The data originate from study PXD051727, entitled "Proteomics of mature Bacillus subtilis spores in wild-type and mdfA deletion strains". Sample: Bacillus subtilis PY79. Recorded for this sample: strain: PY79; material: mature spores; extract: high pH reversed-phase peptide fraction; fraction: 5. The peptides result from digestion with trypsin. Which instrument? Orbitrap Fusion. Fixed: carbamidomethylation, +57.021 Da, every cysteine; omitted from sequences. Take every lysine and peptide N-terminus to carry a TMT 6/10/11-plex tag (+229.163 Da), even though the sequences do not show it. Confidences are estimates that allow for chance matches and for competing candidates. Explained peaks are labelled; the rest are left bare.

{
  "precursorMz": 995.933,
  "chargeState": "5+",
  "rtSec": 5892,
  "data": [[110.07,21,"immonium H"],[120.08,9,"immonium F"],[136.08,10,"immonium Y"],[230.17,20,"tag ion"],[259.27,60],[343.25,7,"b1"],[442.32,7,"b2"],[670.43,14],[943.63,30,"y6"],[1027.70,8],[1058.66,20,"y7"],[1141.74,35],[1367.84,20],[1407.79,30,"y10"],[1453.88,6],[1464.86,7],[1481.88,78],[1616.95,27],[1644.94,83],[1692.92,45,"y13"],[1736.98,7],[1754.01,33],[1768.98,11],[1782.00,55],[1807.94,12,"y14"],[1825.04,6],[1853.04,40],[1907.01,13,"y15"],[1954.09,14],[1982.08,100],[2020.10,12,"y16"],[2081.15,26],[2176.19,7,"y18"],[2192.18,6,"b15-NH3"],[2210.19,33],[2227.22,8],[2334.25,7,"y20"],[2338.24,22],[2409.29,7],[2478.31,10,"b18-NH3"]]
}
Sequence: LVLNKNPENYHAEVEQASFGTGVLVDGLDFSDDKLLQGR
Estimated probability: 0.90
Modifications: only the fixed ones; Formula: C213[13C]12H355N54[15N]3O69; Monoisotopic mass: 4974.6336 Da; Protein match: Catalase X (katX, P94377); Position in protein: 329-367; Residues whose order the peaks leave open: L3-F19, G20-T21, G22-V23, G27-D29, F30-D32, K34-R39